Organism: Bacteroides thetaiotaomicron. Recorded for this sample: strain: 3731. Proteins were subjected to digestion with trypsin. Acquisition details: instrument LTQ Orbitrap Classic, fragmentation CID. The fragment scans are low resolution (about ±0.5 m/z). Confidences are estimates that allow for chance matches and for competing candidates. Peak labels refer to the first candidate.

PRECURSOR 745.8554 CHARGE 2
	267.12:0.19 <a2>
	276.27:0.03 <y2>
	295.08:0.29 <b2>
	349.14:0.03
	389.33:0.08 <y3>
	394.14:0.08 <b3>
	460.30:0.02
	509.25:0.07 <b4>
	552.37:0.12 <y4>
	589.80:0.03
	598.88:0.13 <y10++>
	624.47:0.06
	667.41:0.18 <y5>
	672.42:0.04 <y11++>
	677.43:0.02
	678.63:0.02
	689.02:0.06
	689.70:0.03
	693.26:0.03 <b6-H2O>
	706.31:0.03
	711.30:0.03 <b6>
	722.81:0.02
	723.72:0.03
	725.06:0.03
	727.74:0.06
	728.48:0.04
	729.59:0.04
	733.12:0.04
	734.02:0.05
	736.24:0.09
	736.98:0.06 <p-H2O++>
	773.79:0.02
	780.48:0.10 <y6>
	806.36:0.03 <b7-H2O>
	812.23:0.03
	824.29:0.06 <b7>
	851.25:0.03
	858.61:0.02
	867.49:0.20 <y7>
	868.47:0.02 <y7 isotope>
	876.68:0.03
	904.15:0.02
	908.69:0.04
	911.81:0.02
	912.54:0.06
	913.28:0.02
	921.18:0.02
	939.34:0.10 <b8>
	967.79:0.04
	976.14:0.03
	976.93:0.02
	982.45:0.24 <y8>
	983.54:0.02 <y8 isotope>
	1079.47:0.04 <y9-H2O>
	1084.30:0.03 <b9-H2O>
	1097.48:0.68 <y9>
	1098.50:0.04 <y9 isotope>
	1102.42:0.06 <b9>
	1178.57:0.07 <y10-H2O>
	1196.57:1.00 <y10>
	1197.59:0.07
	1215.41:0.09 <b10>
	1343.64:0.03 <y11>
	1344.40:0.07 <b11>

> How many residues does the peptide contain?
Residue count: 12.

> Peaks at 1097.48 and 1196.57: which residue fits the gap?
The gap amounts to 99.09; the matching residue is valine (V) at residue mass 99.07.

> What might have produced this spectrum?
FFVDDSLDYIEK (0.99)